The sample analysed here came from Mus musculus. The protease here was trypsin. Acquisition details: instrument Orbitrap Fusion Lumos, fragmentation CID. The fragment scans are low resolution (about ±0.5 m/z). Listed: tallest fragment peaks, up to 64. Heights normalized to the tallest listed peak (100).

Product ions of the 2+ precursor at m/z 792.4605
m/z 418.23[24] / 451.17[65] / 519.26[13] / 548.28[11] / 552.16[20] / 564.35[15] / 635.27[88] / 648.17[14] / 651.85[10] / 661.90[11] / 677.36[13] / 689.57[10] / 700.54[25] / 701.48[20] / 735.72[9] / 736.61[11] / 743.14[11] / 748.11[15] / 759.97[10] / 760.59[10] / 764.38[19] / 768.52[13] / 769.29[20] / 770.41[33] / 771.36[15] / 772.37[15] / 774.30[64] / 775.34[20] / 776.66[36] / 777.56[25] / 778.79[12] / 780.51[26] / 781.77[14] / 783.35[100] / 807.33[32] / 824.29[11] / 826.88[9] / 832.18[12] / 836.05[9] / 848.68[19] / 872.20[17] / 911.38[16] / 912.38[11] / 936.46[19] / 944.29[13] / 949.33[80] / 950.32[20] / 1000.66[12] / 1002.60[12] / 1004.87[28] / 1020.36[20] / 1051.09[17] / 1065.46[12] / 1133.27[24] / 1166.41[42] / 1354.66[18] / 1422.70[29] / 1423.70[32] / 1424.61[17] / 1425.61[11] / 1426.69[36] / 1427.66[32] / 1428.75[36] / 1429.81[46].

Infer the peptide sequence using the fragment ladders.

The precursor at m/z 792.4605, charge 2+, has a neutral mass of 1582.906 Da.

y series, read from the C-terminus, starting from water plus a proton (19.018):
y1 451.17: +432.15 = K(+304.21)
y2 564.35: +113.18 = L/I
y3 635.27: +70.92 = A
y5 807.33: +172.06 = a mass that would fit A + T, or D + G
y6 936.46: +129.13 = E
y7 1065.46: +129.00 = E
y8 1166.41: +100.95 = T
Gap from the last y ion to MH+: 417.50 = L/I with the terminal +304.21

The b ladder begins at 1.007 (a proton) and is read from the N-terminus:
b1 418.23: +417.22 = L/I with the terminal +304.21
b2 519.26: +101.03 = T
b3 648.17: +128.91 = E
b ion 949.33: +301.16 = a mass that would fit D + W
b ion 1020.36: +71.03 = A
How far from the last b ion to MH+ minus water? 545.54 = a mass that would fit K(+304.21) + L/I

These steps get as far as [TMTpro]-LTEE<gap 172.06>ALK[TMTpro], leaving the gaps open. Read L as L or I.

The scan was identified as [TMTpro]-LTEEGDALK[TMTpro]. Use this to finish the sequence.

- GD: calculated 172.048, observed 172.06
Its calculated mass is 1582.906 Da, and the precursor gives 1582.906.

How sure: 0.99
Peak identities: 418.23 is b1; 451.17 is y1; 519.26 is b2; 564.35 is y2; 635.27 is y3; 648.17 is b3; 783.35 is parent-H2O^2; 807.33 is y5; 936.46 is y6; 949.33 is b6; 950.32 is b6 isotope; 1020.36 is b7; 1065.46 is y7; 1166.41 is y8